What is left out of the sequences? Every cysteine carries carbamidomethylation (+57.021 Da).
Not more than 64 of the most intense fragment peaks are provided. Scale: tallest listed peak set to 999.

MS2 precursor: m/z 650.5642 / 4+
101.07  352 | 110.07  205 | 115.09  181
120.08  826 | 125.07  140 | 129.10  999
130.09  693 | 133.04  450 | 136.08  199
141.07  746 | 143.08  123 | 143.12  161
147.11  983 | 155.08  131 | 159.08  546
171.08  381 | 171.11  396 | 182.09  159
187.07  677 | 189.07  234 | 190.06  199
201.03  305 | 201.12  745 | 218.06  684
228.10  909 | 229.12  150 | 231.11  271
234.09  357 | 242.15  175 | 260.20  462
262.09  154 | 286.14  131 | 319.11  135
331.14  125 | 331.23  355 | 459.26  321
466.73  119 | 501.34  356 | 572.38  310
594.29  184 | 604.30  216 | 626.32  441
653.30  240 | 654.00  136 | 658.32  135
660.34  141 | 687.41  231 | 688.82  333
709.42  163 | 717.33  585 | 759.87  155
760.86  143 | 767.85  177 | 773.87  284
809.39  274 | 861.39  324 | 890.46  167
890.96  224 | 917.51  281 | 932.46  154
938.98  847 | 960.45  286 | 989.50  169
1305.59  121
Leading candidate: no reliable match
Measured neutral mass: 2598.228 Da

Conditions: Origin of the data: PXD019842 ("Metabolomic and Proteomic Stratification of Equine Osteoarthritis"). This one is from Equus caballus. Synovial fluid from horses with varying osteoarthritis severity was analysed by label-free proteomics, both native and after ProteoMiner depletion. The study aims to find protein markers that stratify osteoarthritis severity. Sample details: material: synovial fluid; extract: ProteoMiner depleted. The digest was prepared with trypsin. Acquisition instrument: Q Exactive.